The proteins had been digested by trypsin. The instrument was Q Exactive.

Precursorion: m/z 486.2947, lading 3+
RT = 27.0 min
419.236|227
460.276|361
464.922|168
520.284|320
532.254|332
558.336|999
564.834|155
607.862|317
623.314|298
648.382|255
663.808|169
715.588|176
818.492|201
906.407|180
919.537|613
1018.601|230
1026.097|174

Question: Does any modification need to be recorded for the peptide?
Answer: The answer is no.

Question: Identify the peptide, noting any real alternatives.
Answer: NKVPVTGLKTPFR
Probability: 0.99

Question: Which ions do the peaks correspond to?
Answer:
419.236,y(3) +PFR
520.284,y(4) +T
648.382,y(5) +K
818.492,y(7) +GL
919.537,y(8) +T
460.276,y(8)++
1018.601,y(9) +V
558.336,y(10)++ +P
607.862,y(11)++ +V

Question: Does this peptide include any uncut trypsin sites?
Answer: The missed-cleavage count is 2, with no cut after K2 and K9.

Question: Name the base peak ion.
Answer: m/z 558.336 is due to y(10)++, that is, the last 10 residues (PVTGLKTPFR), charge 2+.

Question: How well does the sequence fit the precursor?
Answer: The deviation from the calculated m/z of 486.2927 is +4.2 ppm.